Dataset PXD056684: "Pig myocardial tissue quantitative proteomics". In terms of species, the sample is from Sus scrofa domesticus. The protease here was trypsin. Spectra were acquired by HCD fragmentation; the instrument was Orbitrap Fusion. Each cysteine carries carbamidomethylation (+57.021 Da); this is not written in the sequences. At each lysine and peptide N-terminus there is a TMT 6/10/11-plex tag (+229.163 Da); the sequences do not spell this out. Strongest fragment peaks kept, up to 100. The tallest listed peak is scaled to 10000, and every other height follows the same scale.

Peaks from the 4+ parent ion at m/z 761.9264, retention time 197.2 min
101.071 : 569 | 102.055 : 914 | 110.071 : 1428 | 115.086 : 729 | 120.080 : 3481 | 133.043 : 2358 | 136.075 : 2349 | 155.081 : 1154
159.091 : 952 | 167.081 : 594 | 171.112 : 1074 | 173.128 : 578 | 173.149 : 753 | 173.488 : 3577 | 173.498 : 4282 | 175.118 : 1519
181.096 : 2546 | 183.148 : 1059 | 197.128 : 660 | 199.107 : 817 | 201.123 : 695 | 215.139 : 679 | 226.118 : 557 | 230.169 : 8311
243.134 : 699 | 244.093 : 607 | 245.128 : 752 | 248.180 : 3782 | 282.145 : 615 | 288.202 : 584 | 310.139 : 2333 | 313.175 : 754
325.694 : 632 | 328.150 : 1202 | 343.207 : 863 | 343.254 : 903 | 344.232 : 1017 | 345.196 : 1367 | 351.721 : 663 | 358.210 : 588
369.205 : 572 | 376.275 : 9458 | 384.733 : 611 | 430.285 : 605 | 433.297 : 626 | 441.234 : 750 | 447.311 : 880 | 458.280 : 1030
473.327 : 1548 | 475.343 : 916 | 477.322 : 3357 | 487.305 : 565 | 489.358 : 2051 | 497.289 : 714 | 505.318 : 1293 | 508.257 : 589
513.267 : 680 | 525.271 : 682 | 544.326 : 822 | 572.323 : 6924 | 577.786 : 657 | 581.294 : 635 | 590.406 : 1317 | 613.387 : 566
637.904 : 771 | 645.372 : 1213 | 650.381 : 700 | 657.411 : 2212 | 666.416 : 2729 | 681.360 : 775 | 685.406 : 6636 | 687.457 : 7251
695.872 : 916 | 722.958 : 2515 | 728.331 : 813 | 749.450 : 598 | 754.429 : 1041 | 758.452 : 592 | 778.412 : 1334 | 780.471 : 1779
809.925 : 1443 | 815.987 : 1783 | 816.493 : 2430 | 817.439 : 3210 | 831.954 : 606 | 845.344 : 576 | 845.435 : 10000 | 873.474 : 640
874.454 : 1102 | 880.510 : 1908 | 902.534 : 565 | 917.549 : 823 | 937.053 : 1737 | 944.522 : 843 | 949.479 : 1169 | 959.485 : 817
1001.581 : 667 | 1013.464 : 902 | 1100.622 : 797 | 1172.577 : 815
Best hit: DLNLCPTELEADLGKTEPLTK
Confidence in the match: 0.99
Mods: only the fixed ones
Molecular formula: C125[13C]12H229N28[15N]3O43S
Monoisotopic mass: 3043.6720 Da
Precursor error: +1.5 ppm
Observed mass: 3043.676 Da
Order not fixed by the main ion series: P6-T7
Labelled peaks: 102.055 = imm(E), 133.043 = imm(C(cam)), 171.112 = int. LG, 181.096 = int. PT-18, 197.128 = int. LT-18, 199.107 = int. PT, 215.139 = int. LT, 230.169 = intact tag, 243.134 = int. EL, 310.139 = int. PTE-18, 328.150 = int. PTE, 344.232 = y4^2, 345.196 = b1, 376.275 = y1, 430.285 = a2, 441.234 = int. PTEL, 458.280 = b2, 477.322 = y2, 544.326 = y11^3, 572.323 = b3, 590.406 = y3, 637.904 = y7^2, 645.372 = int. GKTE, 657.411 = y8-18^2, 666.416 = y8^2, 685.406 = b4, 687.457 = y4, 722.958 = y9^2, 780.471 = y10^2, 815.987 = y11^2, 816.493 = y5, 817.439 = a5, 845.435 = b5, 880.510 = y12^2, 917.549 = y6, 937.053 = y13^2, 1001.581 = y14^2, 1100.622 = y16^2, 1172.577 = b8